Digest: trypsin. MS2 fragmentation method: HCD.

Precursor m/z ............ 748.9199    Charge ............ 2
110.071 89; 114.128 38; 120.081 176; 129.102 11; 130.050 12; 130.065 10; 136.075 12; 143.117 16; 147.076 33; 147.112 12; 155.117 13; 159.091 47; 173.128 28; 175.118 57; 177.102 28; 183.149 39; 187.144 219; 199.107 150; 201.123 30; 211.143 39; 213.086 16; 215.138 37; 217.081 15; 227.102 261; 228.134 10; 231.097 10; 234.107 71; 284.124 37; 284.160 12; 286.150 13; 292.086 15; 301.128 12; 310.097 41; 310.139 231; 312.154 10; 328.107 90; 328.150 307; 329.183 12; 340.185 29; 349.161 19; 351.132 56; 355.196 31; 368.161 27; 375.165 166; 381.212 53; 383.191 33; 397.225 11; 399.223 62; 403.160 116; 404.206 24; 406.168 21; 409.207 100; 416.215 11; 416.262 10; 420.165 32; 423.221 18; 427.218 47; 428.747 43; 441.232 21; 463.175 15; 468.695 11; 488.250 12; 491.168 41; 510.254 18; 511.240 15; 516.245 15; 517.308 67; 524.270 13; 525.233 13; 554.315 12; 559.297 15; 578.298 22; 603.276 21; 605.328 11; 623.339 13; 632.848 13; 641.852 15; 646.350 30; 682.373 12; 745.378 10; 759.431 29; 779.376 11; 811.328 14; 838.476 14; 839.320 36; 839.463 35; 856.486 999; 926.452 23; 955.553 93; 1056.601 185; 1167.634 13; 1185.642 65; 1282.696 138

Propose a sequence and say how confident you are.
{"TLPETVPLETLQR": "secure"}

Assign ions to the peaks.
int TV-CO at 173.128; y1 at 175.118; int LP-CO at 183.149; a2 at 187.144; int PE-CO at 199.107; int TV at 201.123; int LP at 211.143; int ET-H2O at 213.086; b2 at 215.138; int PE at 227.102; int ET at 231.097; y2-NH3 at 286.150; int PET-H2O at 310.139; int PET at 328.150; int LPE at 340.185; y3 at 416.262; b4-H2O at 423.221; int PETV at 427.218; y7²⁺ at 428.747; b4 at 441.232; y4 at 517.308; b5-H2O at 524.270; int PLETL at 554.315; b6-H2O at 623.339; y11-H2O²⁺ at 632.848; y11²⁺ at 641.852; y5 at 646.350; int PLETLQ at 682.373; y6 at 759.431; y7-H2O at 838.476; y7-NH3 at 839.463; y7 at 856.486; y8 at 955.553; y9 at 1056.601; y10-H2O at 1167.634; y10 at 1185.642; y11 at 1282.696

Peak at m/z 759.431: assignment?
The peak at m/z 759.431 belongs to y6, i.e. the last 6 residues (LETLQR), charge 1+.

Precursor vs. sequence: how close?
Using the theoretical m/z of 748.9196, one obtains an error of +0.4 ppm.